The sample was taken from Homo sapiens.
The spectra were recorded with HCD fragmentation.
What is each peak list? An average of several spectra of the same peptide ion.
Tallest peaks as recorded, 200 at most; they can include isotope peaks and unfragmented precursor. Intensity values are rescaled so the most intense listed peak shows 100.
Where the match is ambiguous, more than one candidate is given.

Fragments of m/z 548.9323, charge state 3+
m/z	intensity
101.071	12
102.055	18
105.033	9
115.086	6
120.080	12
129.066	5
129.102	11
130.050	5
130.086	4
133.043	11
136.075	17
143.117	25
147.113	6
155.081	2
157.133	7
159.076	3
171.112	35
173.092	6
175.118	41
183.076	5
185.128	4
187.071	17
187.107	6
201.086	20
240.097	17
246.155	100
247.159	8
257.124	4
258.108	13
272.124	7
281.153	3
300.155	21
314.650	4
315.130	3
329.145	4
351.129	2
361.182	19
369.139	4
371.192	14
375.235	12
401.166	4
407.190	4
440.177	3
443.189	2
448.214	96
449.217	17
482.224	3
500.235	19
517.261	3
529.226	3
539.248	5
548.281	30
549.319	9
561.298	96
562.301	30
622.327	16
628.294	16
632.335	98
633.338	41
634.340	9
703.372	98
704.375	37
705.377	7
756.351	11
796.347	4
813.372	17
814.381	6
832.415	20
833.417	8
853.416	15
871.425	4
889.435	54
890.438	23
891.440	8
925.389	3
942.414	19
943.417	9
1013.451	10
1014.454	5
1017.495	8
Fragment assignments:
* 175.118 = y1 +R
* 246.155 = y2 +A
* 361.182 = y3 +D
* 448.214 = y4 +S
* 561.298 = y5 +L
* 281.153 = y5++
* 632.335 = y6 +A
* 703.372 = y7 +A
* 832.415 = y8 +E
* 889.435 = y9 +G
* 1017.495 = y10 +Q
* 449.217 = y13+++ +AEQ
* 171.112 = b2 +VA
* 300.155 = b3 +E
* 371.192 = b4 +A
* 500.235 = b5 +E
* 628.294 = b6 +Q
* 756.351 = b7 +Q
* 813.372 = b8 +G
* 942.414 = b9 +E
* 1013.451 = b10 +A
* 871.425 = y9-H2O
* 482.224 = b5-H2O
* 796.347 = b8-NH3
* 925.389 = b9-NH3
* 143.117 = a2
* 157.133 = AL-CO internal
* 159.076 = GE-CO internal
* 173.092 = AE-CO internal
* 183.076 = AE-H2O internal
* 185.128 = AL internal
* 187.071 = GE internal
* 201.086 = AE internal
* 240.097 = EQ-H2O internal
* 257.124 = QQ internal
* 258.108 = EQ internal
* 272.124 = AEA internal
* 315.130 = QGE internal
* 329.145 = AEQ internal
* 401.166 = AEAE internal
* 443.189 = EQQG internal
* 101.071 = imm Q
* 102.055 = imm E
* 247.159 = y2 iso1
* 562.301 = y5 iso1
* 633.338 = y6 iso1
* 634.340 = y6 iso2
* 704.375 = y7 iso1
* 705.377 = y7 iso2
* 814.381 = b8 iso1
* 833.417 = y8 iso1
* 890.438 = y9 iso1
* 891.440 = y9 iso2
* 943.417 = b9 iso1
* 1014.454 = b10 iso1
Proposed peptide: VAEAEQQGEAALSDAR 99%
Modified residues: none
Calculated monoisotopic mass: 1643.7751 Da
Cleavages seen: 14 of 15